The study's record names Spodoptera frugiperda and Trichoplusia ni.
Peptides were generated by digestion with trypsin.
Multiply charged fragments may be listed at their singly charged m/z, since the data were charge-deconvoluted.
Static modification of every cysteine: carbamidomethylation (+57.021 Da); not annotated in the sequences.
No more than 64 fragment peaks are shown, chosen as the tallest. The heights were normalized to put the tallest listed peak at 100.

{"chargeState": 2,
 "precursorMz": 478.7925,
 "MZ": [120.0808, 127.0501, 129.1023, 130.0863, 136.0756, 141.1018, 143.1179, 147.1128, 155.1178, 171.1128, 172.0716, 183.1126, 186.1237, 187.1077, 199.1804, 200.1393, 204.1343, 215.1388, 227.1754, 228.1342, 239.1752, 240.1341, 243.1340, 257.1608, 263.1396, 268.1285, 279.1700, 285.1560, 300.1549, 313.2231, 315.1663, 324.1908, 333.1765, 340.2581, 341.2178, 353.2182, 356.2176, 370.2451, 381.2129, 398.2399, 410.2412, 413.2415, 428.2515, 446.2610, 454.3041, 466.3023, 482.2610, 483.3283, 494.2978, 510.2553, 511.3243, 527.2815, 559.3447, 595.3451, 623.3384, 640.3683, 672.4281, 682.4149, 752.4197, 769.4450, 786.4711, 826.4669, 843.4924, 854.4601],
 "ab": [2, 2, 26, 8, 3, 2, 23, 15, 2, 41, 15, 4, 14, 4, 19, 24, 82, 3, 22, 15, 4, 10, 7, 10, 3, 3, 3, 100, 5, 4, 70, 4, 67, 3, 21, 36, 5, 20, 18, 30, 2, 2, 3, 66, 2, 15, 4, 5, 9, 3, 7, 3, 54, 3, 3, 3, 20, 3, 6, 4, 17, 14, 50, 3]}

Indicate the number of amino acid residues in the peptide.
Number of residues: 9.

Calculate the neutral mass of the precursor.
The neutral mass is 955.570 Da, from (m/z − 1.00728) × 2.

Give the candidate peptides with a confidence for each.
LGNLLIEGK
P(correct): 0.99

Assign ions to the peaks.
b3	285.1560
y2	204.1343
y3-H2O	315.1663
y3	333.1765
y4	446.2610
y5	559.3447
y8	843.4924
b2	171.1128
b4	398.2399
y1-H2O	129.1023
int(NL-CO)	200.1393
a2	143.1179
int(LL)	227.1754
int(NLL)	341.2178
a4	370.2451
y6	672.4281
int(LL-CO)	199.1804
b4-NH3	381.2129
y7	786.4711
int(NL)	228.1342
int(GN)	172.0716
y1	147.1128
y8-NH3	826.4669
y2-H2O	186.1237
a3	257.1608
b5-NH3	494.2978
y1-NH3	130.0863
int(IE)	243.1340
b5	511.3243
a5	483.3283
int(LIE)	356.2176
int(IEG)	300.1549
y7-NH3	769.4450
y2-NH3	187.1077
int(IE-CO)	215.1388
int(LLI)	340.2581
y4-H2O	428.2515
b3-NH3	268.1285
int(NLLI)	454.3041
y8-H2O++	413.2415

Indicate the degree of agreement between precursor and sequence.
The error is +0.2 ppm relative to the theoretical m/z of 478.7924.

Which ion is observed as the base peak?
m/z 285.1560 is identified as b3, representing the first 3 residues (LGN), charge 1+.

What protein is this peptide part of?
SFRICE_003980 (SFRICE_003980, A0A2H1WCU2, Spodoptera frugiperda), residues 76 to 84; the same sequence is also encoded elsewhere (other genes: 1).